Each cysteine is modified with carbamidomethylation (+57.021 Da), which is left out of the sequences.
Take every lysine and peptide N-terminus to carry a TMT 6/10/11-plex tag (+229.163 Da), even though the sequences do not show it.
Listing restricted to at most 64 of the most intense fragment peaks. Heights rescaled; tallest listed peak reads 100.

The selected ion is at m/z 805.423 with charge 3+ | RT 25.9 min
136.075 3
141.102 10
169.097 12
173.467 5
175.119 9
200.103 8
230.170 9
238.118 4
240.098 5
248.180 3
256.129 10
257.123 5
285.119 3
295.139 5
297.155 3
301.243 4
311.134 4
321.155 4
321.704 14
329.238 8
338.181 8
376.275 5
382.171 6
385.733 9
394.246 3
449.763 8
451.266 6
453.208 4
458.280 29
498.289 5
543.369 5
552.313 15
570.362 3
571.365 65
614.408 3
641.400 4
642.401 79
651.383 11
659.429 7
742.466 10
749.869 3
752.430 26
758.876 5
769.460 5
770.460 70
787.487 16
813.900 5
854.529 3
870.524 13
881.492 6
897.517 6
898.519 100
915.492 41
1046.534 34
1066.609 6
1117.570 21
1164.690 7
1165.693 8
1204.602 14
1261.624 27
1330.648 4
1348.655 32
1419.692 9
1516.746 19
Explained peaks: 175.119 is y1 +R, 338.181 is y2 +Y, 451.266 is y3 +I, 552.313 is y4 +T, 651.383 is y5 +V, 752.430 is y6 +T, 915.492 is y7 +Y, 1046.534 is y8 +M, 1117.570 is y9 +A, 1204.602 is y10 +S, 1261.624 is y11 +G, 1348.655 is y12 +S, 1419.692 is y13 +A, 1516.746 is y14 +P, 758.876 is y14(2+), 329.238 is b1 +V, 458.280 is b2 +E, 571.365 is b3 +I, 642.401 is b4 +A, 770.460 is b5 +Q, 898.519 is b6 +Q, 1066.609 is b8 +PA, 321.155 is y2-NH3, 1330.648 is y12-H2O, 749.869 is y14-H2O(2+), 813.900 is y15-H2O(2+), 881.492 is b6-NH3, 301.243 is a1, 543.369 is a3, 614.408 is a4, 742.466 is a5, 870.524 is a6, 141.102 is PA-CO internal, 169.097 is PA internal, 200.103 is AQ internal, 238.118 is PAS-H2O internal, 256.129 is PAS internal, 257.123 is QQ internal, 297.155 is QPA internal, 136.075 is imm(Y), 230.170 is whole tag
Proposed sequence: VEIAQQPASGSAMYTVTIYR, probability 0.99
Elemental formula: C104[13C]4H173N26[15N]O33S; Calculated monoisotopic mass: 2413.2514 Da; Bond coverage: 19 of 19; Protein match: Acetyl-CoA hydrolase (CTHT_0015140, G0S1X1); Position in protein: 1216-1235

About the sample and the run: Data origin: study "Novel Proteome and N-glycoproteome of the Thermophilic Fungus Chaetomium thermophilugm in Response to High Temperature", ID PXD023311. The sample is from Thermochaetoides thermophila. Sample details: strain: CGMCC 3.17990; material: mycelium; medium: CCM medium; time: 3 days growth; temperature: 30, 50 and 55 °C mixed in one TMT set; fraction: 15. Proteolysis was carried out with trypsin. Acquired on Q Exactive Plus with HCD.